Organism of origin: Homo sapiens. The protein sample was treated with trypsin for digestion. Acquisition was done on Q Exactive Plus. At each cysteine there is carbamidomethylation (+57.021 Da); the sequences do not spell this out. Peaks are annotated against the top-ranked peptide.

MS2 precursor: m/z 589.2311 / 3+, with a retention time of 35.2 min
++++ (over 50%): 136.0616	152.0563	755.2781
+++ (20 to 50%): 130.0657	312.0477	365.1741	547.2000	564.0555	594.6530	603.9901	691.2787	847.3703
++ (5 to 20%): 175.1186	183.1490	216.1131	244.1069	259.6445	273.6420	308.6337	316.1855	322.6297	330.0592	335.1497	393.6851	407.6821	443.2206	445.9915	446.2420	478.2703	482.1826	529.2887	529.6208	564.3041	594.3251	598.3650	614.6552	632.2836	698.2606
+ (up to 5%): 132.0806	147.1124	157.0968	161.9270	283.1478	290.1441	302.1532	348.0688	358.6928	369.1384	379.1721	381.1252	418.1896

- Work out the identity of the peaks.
  175.12 [y1], 335.15 [y2], 482.18 [y3], 698.26 [y5], 755.28 [y6], 381.13 [b3], 691.28 [y6-CH4SO], 369.14 [y6-H2O²⁺], 847.37 [y8-CH4SO], 283.15 [b3-H3PO4], 547.20 [b5-H3PO4], 322.63 [b6-H3PO4²⁺], 379.17 [b7-H3PO4²⁺], 407.68 [b8-H3PO4²⁺]

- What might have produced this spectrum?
  GRS(ph)PS(ph)PIGVGSEM(ox)CR
How sure: 0.99